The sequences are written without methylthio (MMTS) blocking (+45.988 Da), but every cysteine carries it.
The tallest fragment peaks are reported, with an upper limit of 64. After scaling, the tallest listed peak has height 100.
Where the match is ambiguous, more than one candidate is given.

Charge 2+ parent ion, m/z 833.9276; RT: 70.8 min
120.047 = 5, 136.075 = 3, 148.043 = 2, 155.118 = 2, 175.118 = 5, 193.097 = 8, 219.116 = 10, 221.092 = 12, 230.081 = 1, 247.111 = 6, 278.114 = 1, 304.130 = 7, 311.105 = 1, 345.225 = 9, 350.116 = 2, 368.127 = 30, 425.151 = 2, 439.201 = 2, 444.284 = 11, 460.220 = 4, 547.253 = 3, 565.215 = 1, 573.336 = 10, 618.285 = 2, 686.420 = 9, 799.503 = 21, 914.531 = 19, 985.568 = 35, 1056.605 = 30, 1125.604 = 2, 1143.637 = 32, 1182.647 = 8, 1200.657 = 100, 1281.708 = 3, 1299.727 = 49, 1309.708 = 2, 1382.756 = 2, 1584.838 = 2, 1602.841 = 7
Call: GYM(+15.99)VGSAADLLEVGLR
Confidence in the match: 99%
Mods: oxidation on M3
Monoisotopic mass: 1665.8396 Da
Error: +0.6 ppm
Bond coverage: 12 of 15
Observed mass: 1665.841 Da
Order not shown by the fragments: G1-Y2, E12-V13, G14-L15
Interpreted peaks: {"175.118": "y1", "345.225": "y3", "573.336": "y5", "686.420": "y6", "799.503": "y7", "914.531": "y8", "985.568": "y9", "1056.605": "y10", "1143.637": "y11", "1200.657": "y12", "1299.727": "y13", "221.092": "b2", "368.127": "b3", "1182.647": "y12-H2O", "1281.708": "y13-H2O", "1382.756": "y14-CH4SO", "304.130": "b3-CH4SO", "350.116": "b3-H2O", "460.220": "b5-CH4SO", "547.253": "b6-CH4SO", "618.285": "b7-CH4SO", "193.097": "a2", "219.116": "internal-M(+15.99)V-CO", "247.111": "internal-M(+15.99)V", "311.105": "internal-YM(+15.99)", "136.075": "imm(Y)"}

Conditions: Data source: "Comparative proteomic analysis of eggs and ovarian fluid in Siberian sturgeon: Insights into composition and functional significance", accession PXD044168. Organism(s): Acipenser baerii. Comparative proteomic study of eggs and ovarian fluid collected from the same five hormonally stimulated Siberian sturgeon females in the spawning season. The aim was to characterise the protein composition of both materials and identify differentially abundant proteins and their functions. Digestion of the proteins employed trypsin. Instrument | Orbitrap Exploris 480.